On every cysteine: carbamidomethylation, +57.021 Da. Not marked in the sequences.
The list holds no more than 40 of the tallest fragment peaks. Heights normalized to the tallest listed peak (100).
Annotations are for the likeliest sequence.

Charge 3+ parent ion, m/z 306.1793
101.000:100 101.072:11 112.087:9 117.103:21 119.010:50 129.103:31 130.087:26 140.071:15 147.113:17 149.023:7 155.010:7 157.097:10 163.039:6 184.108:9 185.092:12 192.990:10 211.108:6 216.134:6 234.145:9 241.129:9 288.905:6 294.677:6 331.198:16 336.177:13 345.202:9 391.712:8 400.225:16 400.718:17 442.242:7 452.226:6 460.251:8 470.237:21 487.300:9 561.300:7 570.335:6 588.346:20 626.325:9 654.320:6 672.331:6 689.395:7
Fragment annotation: {"147.11": "y1 +K", "234.15": "y2 +S", "331.20": "y3 +P", "487.30": "y4 +R", "588.35": "y5 +T", "294.68": "y5++", "689.40": "y6 +T", "345.20": "y6++", "129.10": "y1-H2O", "130.09": "y1-NH3", "216.13": "y2-H2O", "157.10": "y3-H2O++", "570.34": "y5-H2O", "400.23": "y7-H2O++", "400.72": "y7-NH3++", "211.11": "b2-NH3", "442.24": "internal TRPS", "101.07": "imm(Q)", "112.09": "imm(R-NH3)"}
Candidate sequences:
- VQTTRPSK (0.99)
Theoretical neutral mass: 915.5138 Da; Precursor mass error: +2.5 ppm; Backbone bonds with an ion: 6 of 7; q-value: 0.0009

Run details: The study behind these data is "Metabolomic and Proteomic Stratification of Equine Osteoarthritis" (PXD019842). Biological source: Equus caballus. Sample details: material: synovial fluid; extract: native (no depletion). The protein sample was treated with trypsin for digestion. Acquisition instrument: Q Exactive.